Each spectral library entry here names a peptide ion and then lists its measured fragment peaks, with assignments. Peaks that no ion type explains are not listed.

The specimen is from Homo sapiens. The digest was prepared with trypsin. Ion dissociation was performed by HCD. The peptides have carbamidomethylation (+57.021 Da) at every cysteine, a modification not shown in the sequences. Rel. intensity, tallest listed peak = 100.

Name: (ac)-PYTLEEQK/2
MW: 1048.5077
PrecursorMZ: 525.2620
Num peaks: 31
101.070 4 imm Q
102.055 10 imm E
112.075 100 a(1)
129.102 18 y(1)-H2O
130.086 11 y(1)-NH3
136.075 7 imm Y
147.113 18 y(1)
215.138 3 int(TL)
243.134 3 int(LE)
257.160 6 y(2)-H2O
258.146 8 y(2)-NH3
265.118 3 int(YT)
275.138 20 a(2)
275.170 9 y(2)
285.122 6 b(2)-H2O
303.134 9 b(2)
386.170 5 b(3)-H2O
386.205 3 y(3)-H2O
404.214 5 y(3)
499.257 3 b(4)-H2O
507.245 7 int(YTLE)
516.260 7 prec-H2O 2+
516.754 2 prec-NH3 2+
533.254 11 y(4)
628.296 3 b(5)-H2O
646.330 14 y(5)
747.388 48 y(6)
775.349 3 b(6)
892.438 6 y(7)-H2O
893.424 4 y(7)-NH3
910.450 51 y(7)
Confidence in the match: 0.99